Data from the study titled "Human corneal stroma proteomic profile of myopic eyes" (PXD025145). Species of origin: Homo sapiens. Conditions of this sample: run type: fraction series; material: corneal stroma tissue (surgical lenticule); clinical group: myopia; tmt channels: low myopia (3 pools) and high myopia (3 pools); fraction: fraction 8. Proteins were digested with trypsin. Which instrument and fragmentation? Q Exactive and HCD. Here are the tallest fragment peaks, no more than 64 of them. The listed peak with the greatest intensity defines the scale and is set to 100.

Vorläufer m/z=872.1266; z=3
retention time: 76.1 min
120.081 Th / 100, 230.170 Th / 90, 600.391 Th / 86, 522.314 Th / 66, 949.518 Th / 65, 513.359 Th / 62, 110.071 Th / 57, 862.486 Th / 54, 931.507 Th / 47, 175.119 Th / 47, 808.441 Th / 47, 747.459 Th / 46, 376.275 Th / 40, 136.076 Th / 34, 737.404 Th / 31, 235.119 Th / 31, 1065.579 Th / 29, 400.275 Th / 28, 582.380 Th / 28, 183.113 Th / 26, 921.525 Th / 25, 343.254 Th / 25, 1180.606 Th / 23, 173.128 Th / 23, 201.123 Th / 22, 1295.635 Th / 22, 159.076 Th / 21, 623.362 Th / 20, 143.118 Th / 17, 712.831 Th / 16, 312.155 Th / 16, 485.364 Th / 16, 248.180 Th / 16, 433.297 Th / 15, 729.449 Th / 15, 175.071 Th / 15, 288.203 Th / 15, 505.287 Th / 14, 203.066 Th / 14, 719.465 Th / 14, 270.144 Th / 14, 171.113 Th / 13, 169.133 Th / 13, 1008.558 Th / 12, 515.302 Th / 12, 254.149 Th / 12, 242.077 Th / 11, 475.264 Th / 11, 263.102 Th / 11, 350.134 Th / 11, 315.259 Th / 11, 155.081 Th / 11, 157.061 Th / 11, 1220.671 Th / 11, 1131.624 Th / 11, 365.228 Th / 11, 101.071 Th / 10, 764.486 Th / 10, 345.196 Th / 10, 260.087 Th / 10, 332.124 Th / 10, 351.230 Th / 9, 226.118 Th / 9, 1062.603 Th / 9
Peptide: [TMT6plex]-LGLSFN[Deamidated]SISAVDN[Deamidated]GSLANTPHLR
Certainty: very high
Chemical formula: C111[13C]4H185N30[15N]O38
Error: -0.8 ppm
Cleavages seen: 20 of 22
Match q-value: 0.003
Protein match: Decorin (DCN, P07585)
Position in protein: 250-272
Organism: Homo sapiens
Precursor neutral mass: 2613.358 Da
Order taken from the database: S9-A10, P20-H21
Fragment matches:
110.071	imm H
120.081	imm F
143.118	int GL-CO
159.076	int SA
171.113	int GL
173.128	int LS-CO
175.071	int N[Deamidated]S-CO
175.119	y1
183.113	int LS-H2O
201.123	int LS
203.066	int N[Deamidated]S
230.170	tag ion
235.119	int PH
242.077	int N[Deamidated]GS-H2O
260.087	int N[Deamidated]GS
263.102	int FN[Deamidated]
288.203	y2
315.259	a1
332.124	int SFN[Deamidated]-H2O
343.254	b1
350.134	int SFN[Deamidated]
400.275	b2
485.364	a3
505.287	y4-NH3
513.359	b3
522.314	y4
582.380	b4-H2O
600.391	b4
623.362	y5
719.465	a5
729.449	b5-H2O
737.404	y6
747.459	b5
808.441	y7
862.486	b6
921.525	y8
931.507	b7-H2O
949.518	b7
1008.558	y9
1062.603	b8
1065.579	y10
1131.624	b9-H2O
1180.606	y11
1220.671	b10
1295.635	y12